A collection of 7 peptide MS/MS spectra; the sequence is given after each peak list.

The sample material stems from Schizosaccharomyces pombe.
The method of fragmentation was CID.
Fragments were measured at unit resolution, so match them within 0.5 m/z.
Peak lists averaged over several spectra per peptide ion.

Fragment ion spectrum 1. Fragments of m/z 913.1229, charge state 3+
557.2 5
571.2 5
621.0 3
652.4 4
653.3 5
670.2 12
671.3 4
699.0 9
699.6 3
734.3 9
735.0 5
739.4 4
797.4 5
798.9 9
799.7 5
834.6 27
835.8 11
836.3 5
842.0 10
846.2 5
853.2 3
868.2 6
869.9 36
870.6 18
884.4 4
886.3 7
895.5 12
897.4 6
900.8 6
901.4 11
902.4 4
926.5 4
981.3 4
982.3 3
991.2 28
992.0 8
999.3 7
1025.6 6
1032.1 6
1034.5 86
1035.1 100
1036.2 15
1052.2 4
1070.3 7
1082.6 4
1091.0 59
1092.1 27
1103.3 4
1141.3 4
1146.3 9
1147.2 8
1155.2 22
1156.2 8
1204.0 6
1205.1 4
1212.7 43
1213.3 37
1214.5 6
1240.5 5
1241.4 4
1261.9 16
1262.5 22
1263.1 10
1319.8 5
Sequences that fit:
1) VDVDQLSEIAAEAGVHAMPSFFLYK (confidence 0.99)
PTMs: none
Source protein: Thioredoxin-1 (trx1, O14463)
Marked peaks:
557.2 5 b5
571.2 5 ?
621.0 3 ?
652.4 4 b6-H2O
653.3 5 b6-NH3
670.2 12 b6
671.3 4 ?
699.0 9 y12++
699.6 3 ?
734.3 9 y13++
735.0 5 ?
739.4 4 b7-H2O
797.4 5 ?
798.9 9 y14++
799.7 5 ?
834.6 27 y15++
835.8 11 ?
836.3 5 ?
842.0 10 y23+++
846.2 5 ?
853.2 3 ?
868.2 6 ?
869.9 36 y16++
870.6 18 ?
884.4 4 ?
886.3 7 b8
895.5 12 ?
897.4 6 ?
900.8 6 ?
901.4 11 y7
902.4 4 y7 M+1
926.5 4 y17++
981.3 4 ?
982.3 3 ?
991.2 28 y18++
992.0 8 ?
999.3 7 ?
1025.6 6 ?
1032.1 6 ?
1034.5 86 y19++
1035.1 100 ?
1036.2 15 ?
1052.2 4 ?
1070.3 7 ?
1082.6 4 ?
1091.0 59 y20++
1092.1 27 ?
1103.3 4 ?
1141.3 4 ?
1146.3 9 y21-H2O++
1147.2 8 ?
1155.2 22 y21++
1156.2 8 ?
1204.0 6 ?
1205.1 4 ?
1212.7 43 y22++
1213.3 37 ?
1214.5 6 ?
1240.5 5 y10
1241.4 4 y10 M+1
1261.9 16 ?
1262.5 22 y23++
1263.1 10 ?
1319.8 5 y24++

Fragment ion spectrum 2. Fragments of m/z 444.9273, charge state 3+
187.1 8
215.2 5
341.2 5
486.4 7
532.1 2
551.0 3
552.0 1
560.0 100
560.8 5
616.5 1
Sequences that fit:
1) TLFSQVIHIFK (confidence 0.90)
PTMs: none
Source protein: Mitochondrial import protein 1 (mim1, Q9C1W7)
Marked peaks:
187.1 8 a2
215.2 5 b2
341.2 5 ?
486.4 7 y8++
532.1 2 ?
551.0 3 y9-H2O++
552.0 1 ?
560.0 100 y9++
560.8 5 ?
616.5 1 ?

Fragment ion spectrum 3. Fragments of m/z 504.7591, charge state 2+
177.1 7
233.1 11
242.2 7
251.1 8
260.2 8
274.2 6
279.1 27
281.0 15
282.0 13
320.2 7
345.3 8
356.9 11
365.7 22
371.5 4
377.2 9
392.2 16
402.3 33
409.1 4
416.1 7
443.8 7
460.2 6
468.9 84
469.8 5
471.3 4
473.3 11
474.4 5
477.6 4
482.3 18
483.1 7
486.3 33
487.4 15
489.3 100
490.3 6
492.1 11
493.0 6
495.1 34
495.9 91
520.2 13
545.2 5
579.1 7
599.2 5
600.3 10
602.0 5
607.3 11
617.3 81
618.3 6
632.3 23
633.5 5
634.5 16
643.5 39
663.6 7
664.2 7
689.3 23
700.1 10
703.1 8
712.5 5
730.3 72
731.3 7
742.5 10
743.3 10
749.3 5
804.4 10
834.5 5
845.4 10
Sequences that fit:
1) YDIQSGGLR (confidence 0.99)
PTMs: none
Source protein: Uncharacterized AAA domain-containing protein C24B10.10c (SPCC24B10.10c, Q9P7J5)
Marked peaks:
177.1 7 ?
233.1 11 ?
242.2 7 ?
251.1 8 a2
260.2 8 ?
274.2 6 ?
279.1 27 b2
281.0 15 ?
282.0 13 ?
320.2 7 ?
345.3 8 y3
356.9 11 y7-H2O++
365.7 22 y7++
371.5 4 ?
377.2 9 ?
392.2 16 b3
402.3 33 y4
409.1 4 ?
416.1 7 ?
443.8 7 ?
460.2 6 ?
468.9 84 ?
469.8 5 ?
471.3 4 y5-H2O
473.3 11 ?
474.4 5 ?
477.6 4 ?
482.3 18 ?
483.1 7 ?
486.3 33 ?
487.4 15 ?
489.3 100 y5
490.3 6 y5 M+1
492.1 11 ?
493.0 6 ?
495.1 34 ?
495.9 91 prec-H2O++
520.2 13 b4
545.2 5 ?
579.1 7 ?
599.2 5 ?
600.3 10 y6-NH3
602.0 5 ?
607.3 11 b5
617.3 81 y6
618.3 6 y6 M+1
632.3 23 ?
633.5 5 ?
634.5 16 ?
643.5 39 ?
663.6 7 ?
664.2 7 b6
689.3 23 ?
700.1 10 ?
703.1 8 ?
712.5 5 y7-H2O
730.3 72 y7
731.3 7 y7 M+1
742.5 10 ?
743.3 10 ?
749.3 5 ?
804.4 10 ?
834.5 5 b8
845.4 10 y8

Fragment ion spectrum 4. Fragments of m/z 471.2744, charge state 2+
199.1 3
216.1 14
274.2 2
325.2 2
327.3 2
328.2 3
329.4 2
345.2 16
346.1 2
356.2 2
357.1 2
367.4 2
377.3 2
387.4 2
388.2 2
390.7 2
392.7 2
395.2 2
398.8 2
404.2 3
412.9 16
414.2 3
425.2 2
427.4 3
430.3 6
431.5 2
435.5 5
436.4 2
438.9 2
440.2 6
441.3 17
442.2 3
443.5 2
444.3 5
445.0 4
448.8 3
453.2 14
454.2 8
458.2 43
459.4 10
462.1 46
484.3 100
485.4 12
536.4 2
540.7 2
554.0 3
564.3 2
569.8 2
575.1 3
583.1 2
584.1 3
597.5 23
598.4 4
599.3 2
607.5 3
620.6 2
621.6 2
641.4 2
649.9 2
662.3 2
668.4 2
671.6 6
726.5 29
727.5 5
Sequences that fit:
1) TNEIPLRV (confidence 0.99)
PTMs: none
Source protein: Dolichyl-diphosphooligosaccharide--protein glycosyltransferase subunit stt3 (stt3, O94335)
Marked peaks:
199.1 3 b2-NH3
216.1 14 b2
274.2 2 y2
325.2 2 ?
327.3 2 ?
328.2 3 b3-NH3
329.4 2 ?
345.2 16 b3
346.1 2 ?
356.2 2 ?
357.1 2 ?
367.4 2 ?
377.3 2 ?
387.4 2 ?
388.2 2 ?
390.7 2 ?
392.7 2 ?
395.2 2 ?
398.8 2 ?
404.2 3 ?
412.9 16 b7++
414.2 3 ?
425.2 2 ?
427.4 3 ?
430.3 6 a4
431.5 2 ?
435.5 5 ?
436.4 2 ?
438.9 2 ?
440.2 6 b4-H2O
441.3 17 b4-NH3
442.2 3 b4-NH3 M+1
443.5 2 ?
444.3 5 ?
445.0 4 ?
448.8 3 ?
453.2 14 ?
454.2 8 ?
458.2 43 b4
459.4 10 b4 M+1
462.1 46 prec-H2O++
484.3 100 y4
485.4 12 y4 M+1
536.4 2 ?
540.7 2 ?
554.0 3 ?
564.3 2 ?
569.8 2 ?
575.1 3 ?
583.1 2 ?
584.1 3 ?
597.5 23 y5
598.4 4 y5 M+1
599.3 2 ?
607.5 3 ?
620.6 2 ?
621.6 2 ?
641.4 2 ?
649.9 2 ?
662.3 2 ?
668.4 2 b6
671.6 6 ?
726.5 29 y6
727.5 5 y6 M+1

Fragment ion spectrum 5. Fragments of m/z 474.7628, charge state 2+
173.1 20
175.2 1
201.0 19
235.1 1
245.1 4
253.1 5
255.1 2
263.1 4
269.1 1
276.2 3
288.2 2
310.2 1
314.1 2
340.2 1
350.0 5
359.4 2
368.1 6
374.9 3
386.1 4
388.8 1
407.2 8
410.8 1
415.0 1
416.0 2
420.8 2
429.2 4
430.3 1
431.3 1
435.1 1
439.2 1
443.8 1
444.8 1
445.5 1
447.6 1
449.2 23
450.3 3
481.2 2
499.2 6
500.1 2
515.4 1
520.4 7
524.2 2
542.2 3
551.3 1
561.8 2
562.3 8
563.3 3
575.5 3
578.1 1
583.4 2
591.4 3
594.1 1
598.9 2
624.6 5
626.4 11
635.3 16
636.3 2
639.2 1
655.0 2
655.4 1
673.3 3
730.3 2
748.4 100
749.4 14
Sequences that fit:
1) TVLDLMTR (confidence 0.99)
PTMs: none
Source protein: Probable ATP-citrate synthase subunit 2 (SPAC22A12.16, O13907)
Marked peaks:
173.1 20 a2
175.2 1 ?
201.0 19 b2
235.1 1 ?
245.1 4 ?
253.1 5 ?
255.1 2 ?
263.1 4 ?
269.1 1 ?
276.2 3 y2
288.2 2 ?
310.2 1 ?
314.1 2 b3
340.2 1 ?
350.0 5 ?
359.4 2 ?
368.1 6 ?
374.9 3 ?
386.1 4 ?
388.8 1 ?
407.2 8 y3
410.8 1 ?
415.0 1 ?
416.0 2 ?
420.8 2 ?
429.2 4 b4
430.3 1 b4 M+1
431.3 1 ?
435.1 1 ?
439.2 1 ?
443.8 1 ?
444.8 1 ?
445.5 1 ?
447.6 1 ?
449.2 23 ?
450.3 3 ?
481.2 2 ?
499.2 6 ?
500.1 2 ?
515.4 1 ?
520.4 7 y4
524.2 2 ?
542.2 3 b5
551.3 1 ?
561.8 2 ?
562.3 8 ?
563.3 3 ?
575.5 3 ?
578.1 1 ?
583.4 2 ?
591.4 3 ?
594.1 1 ?
598.9 2 ?
624.6 5 ?
626.4 11 ?
635.3 16 y5
636.3 2 y5 M+1
639.2 1 ?
655.0 2 ?
655.4 1 ?
673.3 3 b6
730.3 2 ?
748.4 100 y6
749.4 14 y6 M+1

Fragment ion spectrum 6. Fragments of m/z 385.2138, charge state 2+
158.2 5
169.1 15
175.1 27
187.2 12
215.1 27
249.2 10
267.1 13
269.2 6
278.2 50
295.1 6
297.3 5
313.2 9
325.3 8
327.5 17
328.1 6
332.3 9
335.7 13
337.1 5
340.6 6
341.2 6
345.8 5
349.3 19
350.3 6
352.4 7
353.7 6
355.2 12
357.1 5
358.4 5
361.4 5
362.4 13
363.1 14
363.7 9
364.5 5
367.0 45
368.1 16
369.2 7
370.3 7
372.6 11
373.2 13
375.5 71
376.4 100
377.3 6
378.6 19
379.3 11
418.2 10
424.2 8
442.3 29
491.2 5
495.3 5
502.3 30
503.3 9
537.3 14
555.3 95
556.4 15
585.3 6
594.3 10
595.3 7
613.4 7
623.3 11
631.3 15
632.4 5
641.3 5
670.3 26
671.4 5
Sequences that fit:
1) VDLSAHK (confidence 0.98)
PTMs: none
Source protein: Upstream activation factor subunit spp27 (spp27, O74503)
Marked peaks:
158.2 5 ?
169.1 15 ?
175.1 27 ?
187.2 12 a2
215.1 27 b2
249.2 10 ?
267.1 13 y2-NH3
269.2 6 ?
278.2 50 y5++
295.1 6 ?
297.3 5 ?
313.2 9 ?
325.3 8 ?
327.5 17 ?
328.1 6 b3
332.3 9 ?
335.7 13 y6++
337.1 5 y3-H2O
340.6 6 ?
341.2 6 ?
345.8 5 ?
349.3 19 ?
350.3 6 ?
352.4 7 ?
353.7 6 ?
355.2 12 y3
357.1 5 ?
358.4 5 ?
361.4 5 ?
362.4 13 ?
363.1 14 ?
363.7 9 ?
364.5 5 ?
367.0 45 ?
368.1 16 ?
369.2 7 ?
370.3 7 ?
372.6 11 ?
373.2 13 ?
375.5 71 ?
376.4 100 prec-H2O++
377.3 6 ?
378.6 19 ?
379.3 11 ?
418.2 10 ?
424.2 8 y4-H2O
442.3 29 y4
491.2 5 ?
495.3 5 ?
502.3 30 ?
503.3 9 ?
537.3 14 y5-H2O
555.3 95 y5
556.4 15 y5 M+1
585.3 6 ?
594.3 10 ?
595.3 7 ?
613.4 7 ?
623.3 11 b6
631.3 15 ?
632.4 5 ?
641.3 5 ?
670.3 26 y6
671.4 5 y6 M+1

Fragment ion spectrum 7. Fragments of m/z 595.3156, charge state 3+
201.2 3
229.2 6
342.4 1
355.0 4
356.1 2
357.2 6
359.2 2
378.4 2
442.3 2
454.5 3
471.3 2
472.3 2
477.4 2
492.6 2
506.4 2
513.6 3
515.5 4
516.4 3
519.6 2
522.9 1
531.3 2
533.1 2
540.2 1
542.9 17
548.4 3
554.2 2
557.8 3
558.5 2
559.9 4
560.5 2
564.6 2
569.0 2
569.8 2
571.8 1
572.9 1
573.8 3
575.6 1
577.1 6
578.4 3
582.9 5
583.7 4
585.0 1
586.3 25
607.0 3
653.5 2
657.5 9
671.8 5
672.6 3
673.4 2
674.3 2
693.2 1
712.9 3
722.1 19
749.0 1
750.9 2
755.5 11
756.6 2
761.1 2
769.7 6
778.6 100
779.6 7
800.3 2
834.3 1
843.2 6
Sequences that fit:
1) VEIETVETKPGEPEVK (confidence 0.99)
PTMs: none
Source protein: Probable chromatin modification-related protein eaf7 (eaf7, O42924)
Marked peaks:
201.2 3 a2
229.2 6 ?
342.4 1 ?
355.0 4 ?
356.1 2 ?
357.2 6 ?
359.2 2 ?
378.4 2 ?
442.3 2 ?
454.5 3 ?
471.3 2 b4
472.3 2 ?
477.4 2 ?
492.6 2 ?
506.4 2 ?
513.6 3 ?
515.5 4 b9++
516.4 3 ?
519.6 2 ?
522.9 1 ?
531.3 2 ?
533.1 2 ?
540.2 1 ?
542.9 17 ?
548.4 3 ?
554.2 2 ?
557.8 3 ?
558.5 2 ?
559.9 4 ?
560.5 2 ?
564.6 2 ?
569.0 2 ?
569.8 2 ?
571.8 1 ?
572.9 1 ?
573.8 3 ?
575.6 1 ?
577.1 6 ?
578.4 3 ?
582.9 5 ?
583.7 4 ?
585.0 1 ?
586.3 25 ?
607.0 3 y11++
653.5 2 b6-H2O
657.5 9 ?
671.8 5 ?
672.6 3 ?
673.4 2 ?
674.3 2 ?
693.2 1 ?
712.9 3 ?
722.1 19 y13++
749.0 1 ?
750.9 2 ?
755.5 11 y7
756.6 2 y7 M+1
761.1 2 ?
769.7 6 ?
778.6 100 y14++
779.6 7 ?
800.3 2 ?
834.3 1 ?
843.2 6 y15++